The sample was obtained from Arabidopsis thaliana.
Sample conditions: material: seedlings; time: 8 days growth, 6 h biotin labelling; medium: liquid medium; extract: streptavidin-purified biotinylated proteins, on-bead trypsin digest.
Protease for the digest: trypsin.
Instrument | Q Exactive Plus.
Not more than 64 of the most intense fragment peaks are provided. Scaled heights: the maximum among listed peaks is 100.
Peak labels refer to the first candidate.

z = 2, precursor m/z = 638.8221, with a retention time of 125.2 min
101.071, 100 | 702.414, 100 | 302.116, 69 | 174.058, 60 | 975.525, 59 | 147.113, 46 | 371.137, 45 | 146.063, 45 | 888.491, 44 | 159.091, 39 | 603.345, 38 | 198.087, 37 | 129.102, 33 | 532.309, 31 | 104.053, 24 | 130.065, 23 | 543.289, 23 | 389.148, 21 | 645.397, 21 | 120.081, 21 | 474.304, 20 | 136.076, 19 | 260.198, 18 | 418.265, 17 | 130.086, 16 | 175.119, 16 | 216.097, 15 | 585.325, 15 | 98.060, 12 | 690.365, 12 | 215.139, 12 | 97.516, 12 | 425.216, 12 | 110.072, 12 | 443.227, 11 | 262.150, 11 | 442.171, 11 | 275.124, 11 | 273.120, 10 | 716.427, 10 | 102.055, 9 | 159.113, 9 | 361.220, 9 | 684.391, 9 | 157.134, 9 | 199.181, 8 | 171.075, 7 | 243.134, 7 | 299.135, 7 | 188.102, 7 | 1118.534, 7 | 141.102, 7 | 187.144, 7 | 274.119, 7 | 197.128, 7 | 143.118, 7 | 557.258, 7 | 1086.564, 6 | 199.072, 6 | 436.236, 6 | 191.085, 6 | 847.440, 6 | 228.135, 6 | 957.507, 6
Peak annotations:
* 101.071 = imm(Q)
* 104.053 = imm(M)
* 129.102 = y1-H2O
* 130.086 = y1-NH3
* 146.063 = a1
* 147.113 = y1
* 159.091 = imm(W)
* 174.058 = b1
* 188.102 = internal QS-CO
* 198.087 = internal QS-H2O
* 216.097 = internal QS
* 228.135 = internal IN
* 260.198 = y2
* 273.120 = internal NSA
* 274.119 = a2
* 302.116 = b2
* 371.137 = b3-H2O
* 389.148 = b3
* 418.265 = y4
* 436.236 = y8-NH3^2+
* 532.309 = y5
* 543.289 = y10-H2O^2+
* 645.397 = y6
* 702.414 = y7
* 888.491 = y8
* 957.507 = y9-H2O
* 975.525 = y9
* 1086.564 = y10-NH3
Proposed sequence: (+42.01)-MQSWGINSAIK (confidence 99%)
Calculated monoisotopic mass: 1275.6282 Da
Mass error: +1.2 ppm
Backbone bonds with an ion: 9 of 10
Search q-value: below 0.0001
Order not fixed by the main ion series: S8-A9